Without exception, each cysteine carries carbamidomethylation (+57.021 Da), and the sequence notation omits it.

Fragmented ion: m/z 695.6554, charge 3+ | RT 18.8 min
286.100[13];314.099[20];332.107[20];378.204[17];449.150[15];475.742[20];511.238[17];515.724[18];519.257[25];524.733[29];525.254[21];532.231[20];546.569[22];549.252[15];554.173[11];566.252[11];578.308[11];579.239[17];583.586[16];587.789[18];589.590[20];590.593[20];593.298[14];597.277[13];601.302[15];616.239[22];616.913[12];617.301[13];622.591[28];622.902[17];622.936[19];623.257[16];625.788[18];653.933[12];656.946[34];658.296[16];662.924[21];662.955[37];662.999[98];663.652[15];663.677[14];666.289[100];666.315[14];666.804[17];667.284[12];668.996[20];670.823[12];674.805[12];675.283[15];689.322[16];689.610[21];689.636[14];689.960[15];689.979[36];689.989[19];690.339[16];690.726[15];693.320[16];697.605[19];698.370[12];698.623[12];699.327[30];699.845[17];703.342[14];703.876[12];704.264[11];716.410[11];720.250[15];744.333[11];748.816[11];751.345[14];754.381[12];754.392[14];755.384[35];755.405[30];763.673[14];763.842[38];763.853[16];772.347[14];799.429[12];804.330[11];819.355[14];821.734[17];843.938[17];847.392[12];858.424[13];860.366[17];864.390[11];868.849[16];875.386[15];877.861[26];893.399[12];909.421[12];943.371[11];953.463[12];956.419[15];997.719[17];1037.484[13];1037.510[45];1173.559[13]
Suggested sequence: RDGPGLERS(ph)PGEPGGAAPER, 60%
Measured neutral mass: 2083.944 Da
Peak labels: [(475.742, "b9-98(2+)"), (515.724, "b9-18(2+)"), (519.257, "y11(2+)"), (524.733, "b9(2+)"), (578.308, "b6-18"), (617.301, "b12-98(2+)"), (662.999, "p-98(3+)"), (666.289, "b12(2+)"), (689.979, "p-17(3+)"), (754.381, "y8"), (858.424, "y18-98(2+)"), (956.419, "y19-17(2+)"), (1037.510, "y11")]

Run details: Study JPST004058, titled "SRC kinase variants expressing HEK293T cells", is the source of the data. The sample comes from Homo sapiens. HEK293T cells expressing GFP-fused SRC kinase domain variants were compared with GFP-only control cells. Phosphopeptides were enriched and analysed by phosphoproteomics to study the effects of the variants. The sample: strain: HEK293T; material: cell lysate; extract: TiO2 phosphopeptide enrichment; genotype: GFP only (control). enzyme=trypsin.